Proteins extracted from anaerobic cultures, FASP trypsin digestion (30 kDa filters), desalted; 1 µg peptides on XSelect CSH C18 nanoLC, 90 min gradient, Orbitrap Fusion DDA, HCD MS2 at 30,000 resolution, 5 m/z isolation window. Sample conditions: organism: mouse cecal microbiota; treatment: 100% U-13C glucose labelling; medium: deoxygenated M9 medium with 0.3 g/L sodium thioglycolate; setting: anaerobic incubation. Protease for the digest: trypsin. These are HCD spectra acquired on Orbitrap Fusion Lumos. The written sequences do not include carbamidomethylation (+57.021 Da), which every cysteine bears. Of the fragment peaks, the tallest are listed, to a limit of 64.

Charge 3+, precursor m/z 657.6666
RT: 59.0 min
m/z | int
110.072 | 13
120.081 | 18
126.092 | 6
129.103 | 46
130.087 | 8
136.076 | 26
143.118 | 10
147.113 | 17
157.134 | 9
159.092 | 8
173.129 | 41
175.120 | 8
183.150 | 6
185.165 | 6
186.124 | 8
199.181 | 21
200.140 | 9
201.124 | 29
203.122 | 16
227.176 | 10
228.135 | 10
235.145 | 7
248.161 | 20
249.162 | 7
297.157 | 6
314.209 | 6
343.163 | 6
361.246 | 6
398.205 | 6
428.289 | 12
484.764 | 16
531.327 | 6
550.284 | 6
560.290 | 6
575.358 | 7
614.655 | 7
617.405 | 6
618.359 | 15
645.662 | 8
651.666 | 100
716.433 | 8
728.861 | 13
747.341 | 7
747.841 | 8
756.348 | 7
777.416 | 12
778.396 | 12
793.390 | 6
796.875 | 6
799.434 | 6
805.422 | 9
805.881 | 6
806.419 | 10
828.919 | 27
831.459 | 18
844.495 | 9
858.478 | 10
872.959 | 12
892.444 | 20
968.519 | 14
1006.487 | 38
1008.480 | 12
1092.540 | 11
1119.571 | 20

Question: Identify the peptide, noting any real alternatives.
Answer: EGKTVEEVMHDAANVLTK
Probability correct: 0.99

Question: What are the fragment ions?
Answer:
m/z 147.113: y1+
m/z 248.161: y2+
m/z 361.246: y3+
m/z 716.433: y7+
m/z 831.459: y8+
m/z 968.519: y9+
m/z 484.764: y9++
m/z 550.284: y10++
m/z 728.861: y13++
m/z 778.396: y14++
m/z 828.919: y15++
m/z 614.655: y17+++
m/z 756.348: b14++
m/z 805.881: b15++
m/z 129.103: y1-H2O+
m/z 130.087: y1-NH3+
m/z 297.157: b3-H2O+
m/z 398.205: b4-H2O+
m/z 747.341: b14-H2O++
m/z 796.875: b15-H2O++
m/z 651.666: p-H2O+++
m/z 314.209: internal-VLT
m/z 110.072: Imm-H
m/z 747.841: b14-H2O++ 13C